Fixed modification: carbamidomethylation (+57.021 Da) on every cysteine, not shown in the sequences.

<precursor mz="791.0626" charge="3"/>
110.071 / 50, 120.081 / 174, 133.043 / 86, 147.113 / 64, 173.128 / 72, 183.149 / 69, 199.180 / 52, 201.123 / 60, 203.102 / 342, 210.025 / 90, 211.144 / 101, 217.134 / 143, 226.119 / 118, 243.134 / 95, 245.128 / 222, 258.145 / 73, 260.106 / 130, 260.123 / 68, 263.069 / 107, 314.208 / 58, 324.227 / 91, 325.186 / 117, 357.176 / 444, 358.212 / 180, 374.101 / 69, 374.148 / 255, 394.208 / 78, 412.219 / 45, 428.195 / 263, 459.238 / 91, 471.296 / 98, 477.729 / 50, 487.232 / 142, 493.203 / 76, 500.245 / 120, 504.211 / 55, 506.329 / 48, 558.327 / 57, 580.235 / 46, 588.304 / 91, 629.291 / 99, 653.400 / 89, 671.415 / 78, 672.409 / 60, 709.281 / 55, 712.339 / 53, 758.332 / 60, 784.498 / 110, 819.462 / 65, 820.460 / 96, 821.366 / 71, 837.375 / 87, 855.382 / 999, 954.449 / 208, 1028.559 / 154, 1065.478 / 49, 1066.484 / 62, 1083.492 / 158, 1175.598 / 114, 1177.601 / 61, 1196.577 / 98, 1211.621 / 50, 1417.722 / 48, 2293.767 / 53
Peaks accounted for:
855.382  y7
428.195  y7^2
245.128  b2
954.449  y8
358.212  b3
120.081  imm. F
1083.492  y9
1028.559  b9
217.134  a2
500.245  y4
1175.598  b10
784.498  b7
263.069  internal DM(ox)
211.144  internal PI
629.291  y5
471.296  b4
1196.577  y10
243.134  internal LE
324.227  internal PII
653.400  b6-H2O
837.375  y7-H2O
671.415  b6
493.203  internal PEEH
258.145  y2-H2O
173.128  internal IS-CO
183.149  internal PI-CO
147.113  y1
1066.484  y9-H2O M+1
201.123  internal IS
758.332  y6
314.208  internal IIS
558.327  b5
709.281  internal PEEHSE
110.071  imm. H
477.729  y8^2
1065.478  y9-H2O
1417.722  b12
580.235  internal PEEHS
Best candidate: FPIISILEDM(ox)LEVPEEHSEK (high)
Cleavages seen: 15 of 19 | Order taken from the database: F1-P2, E8-D9, H17-E19

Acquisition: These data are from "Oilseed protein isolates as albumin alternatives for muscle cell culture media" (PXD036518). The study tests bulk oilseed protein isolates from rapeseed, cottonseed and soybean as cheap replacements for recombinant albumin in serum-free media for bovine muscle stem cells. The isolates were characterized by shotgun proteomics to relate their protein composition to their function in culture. Sample details: organism: Brassica napus; material: rapeseed protein isolate; extract: alkaline extraction, acid precipitation, soluble at pH 7.2, ultrafiltration 3 kDa. The protease used was trypsin. Acquired on Orbitrap Exploris 480 with HCD.